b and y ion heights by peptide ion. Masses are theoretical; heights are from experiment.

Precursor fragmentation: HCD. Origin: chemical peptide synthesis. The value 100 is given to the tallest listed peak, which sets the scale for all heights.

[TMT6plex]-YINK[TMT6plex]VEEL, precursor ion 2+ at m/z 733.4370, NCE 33
132.10 [1] [y1]; 393.23 [46] [b1]; 489.31 [37] [b4²⁺]; 506.32 [20] [b2]; 538.85 [50] [b5²⁺];
603.37 [96] [b6²⁺]; 620.36 [9] [b3]; 667.89 [100] [b7²⁺]; 846.51 [6] [y5]; 960.56 [15] [y6];
977.62 [1] [b4]; 1073.64 [16] [y7]; 1205.73 [1] [b6]

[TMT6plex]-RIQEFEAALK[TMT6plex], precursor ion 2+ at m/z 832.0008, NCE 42
376.28 [100] [y1]; 386.27 [66] [b1]; 452.27 [2] [b5²⁺]; 489.36 [37] [y2]; 499.36 [13] [b2];
516.79 [12] [b6²⁺]; 552.31 [8] [b7²⁺]; 560.40 [27] [y3]; 587.82 [3] [b8²⁺]; 627.41 [9] [b3];
631.43 [33] [y4]; 756.46 [22] [b4]; 760.48 [10] [y5]; 903.52 [3] [b5]; 907.55 [10] [y6];
1032.57 [25] [b6]; 1036.59 [5] [y7]; 1103.60 [7] [b7]; 1164.65 [3] [y8]; 1174.64 [11] [b8];
1277.73 [4] [y9]; 1287.73 [6] [b9]

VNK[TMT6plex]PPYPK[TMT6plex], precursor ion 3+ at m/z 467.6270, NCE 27
214.12 [6] [b2]; 237.17 [11] [y2²⁺]; 286.19 [9] [b3²⁺]; 334.72 [8] [b4²⁺]; 367.23 [6] [y4²⁺];
376.28 [11] [y1]; 383.24 [13] [b5²⁺]; 415.75 [71] [y5²⁺]; 464.78 [38] [b6²⁺]; 473.33 [100] [y2];
571.38 [42] [b3]; 594.38 [10] [y6²⁺]; 636.39 [7] [y3]; 651.40 [3] [y7²⁺]; 733.44 [26] [y4];
830.50 [9] [y5]; 928.55 [2] [b6]

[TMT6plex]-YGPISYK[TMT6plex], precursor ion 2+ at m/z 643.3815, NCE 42
376.28 [92] [y1]; 393.23 [100] [b1]; 450.26 [74] [b2]; 539.34 [53] [y2]; 547.31 [13] [b3];
626.37 [98] [y3]; 660.39 [31] [b4]; 739.46 [11] [y4]; 747.42 [27] [b5]; 836.51 [25] [y5];
893.53 [49] [y6]; 910.49 [5] [b6]

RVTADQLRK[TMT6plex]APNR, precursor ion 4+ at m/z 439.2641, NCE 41
175.12 [67] [y1]; 229.13 [5] [y4²⁺]; 256.18 [10] [b2]; 357.22 [19] [b3]; 361.90 [5] [y7³⁺];
386.21 [36] [y3]; 404.59 [60] [y8³⁺]; 407.76 [35] [y5²⁺]; 428.26 [26] [b4]; 433.27 [6] [b9³⁺];
456.95 [8] [b10³⁺]; 457.25 [29] [y4]; 470.77 [7] [b8²⁺]; 500.29 [14] [y11³⁺]; 527.31 [35] [b12³⁺];
533.32 [37] [y12³⁺]; 543.29 [100] [b5]; 606.38 [6] [y8²⁺]; 671.35 [21] [b6]; 699.41 [7] [y10²⁺]